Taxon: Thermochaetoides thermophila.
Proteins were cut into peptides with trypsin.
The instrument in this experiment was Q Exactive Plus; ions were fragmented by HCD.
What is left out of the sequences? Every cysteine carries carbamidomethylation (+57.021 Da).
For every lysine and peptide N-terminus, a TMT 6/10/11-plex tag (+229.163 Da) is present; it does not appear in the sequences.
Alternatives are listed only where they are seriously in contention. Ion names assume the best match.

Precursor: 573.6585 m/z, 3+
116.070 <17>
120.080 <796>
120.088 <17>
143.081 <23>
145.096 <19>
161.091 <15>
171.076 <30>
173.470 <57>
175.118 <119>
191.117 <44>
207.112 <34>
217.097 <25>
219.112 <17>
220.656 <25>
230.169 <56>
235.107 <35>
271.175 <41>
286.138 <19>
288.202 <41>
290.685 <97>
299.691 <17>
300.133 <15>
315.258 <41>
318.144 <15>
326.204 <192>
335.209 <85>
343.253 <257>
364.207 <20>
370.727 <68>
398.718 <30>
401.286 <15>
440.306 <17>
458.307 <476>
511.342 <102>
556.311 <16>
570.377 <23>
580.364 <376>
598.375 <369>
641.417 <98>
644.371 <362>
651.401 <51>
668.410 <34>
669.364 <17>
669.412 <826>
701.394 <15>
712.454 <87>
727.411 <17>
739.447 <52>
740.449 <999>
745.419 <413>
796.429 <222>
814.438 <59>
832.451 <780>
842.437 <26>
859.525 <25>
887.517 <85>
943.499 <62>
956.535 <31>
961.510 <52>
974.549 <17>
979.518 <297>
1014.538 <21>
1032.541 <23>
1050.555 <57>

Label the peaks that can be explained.
120.080  F immonium
143.081  internal AA
175.118  y_1
191.117  internal AF-28
207.112  internal FS-28
217.097  internal FS-18
219.112  internal AF
230.169  cleaved tag
235.107  internal FS
271.175  y_2-17
286.138  internal DGL
288.202  y_2
315.258  a_1
343.253  b_1
364.207  y_7-18^2+
401.286  y_3
440.306  b_2
458.307  y_4
511.342  b_3
556.311  y_5-17
570.377  a_4
580.364  b_4-18
598.375  b_4
641.417  a_5
644.371  y_6
651.401  b_5-18
669.412  b_5
712.454  a_6
727.411  y_7-18
740.449  b_6
745.419  y_7
814.438  y_8-18
832.451  y_8
859.525  a_7
887.517  b_7
956.535  b_8-18
961.510  y_9-18
974.549  b_8
979.518  y_9
1032.541  y_10-18
1050.555  y_10

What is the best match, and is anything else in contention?
LPASAAFSTADGLIR, high, 99%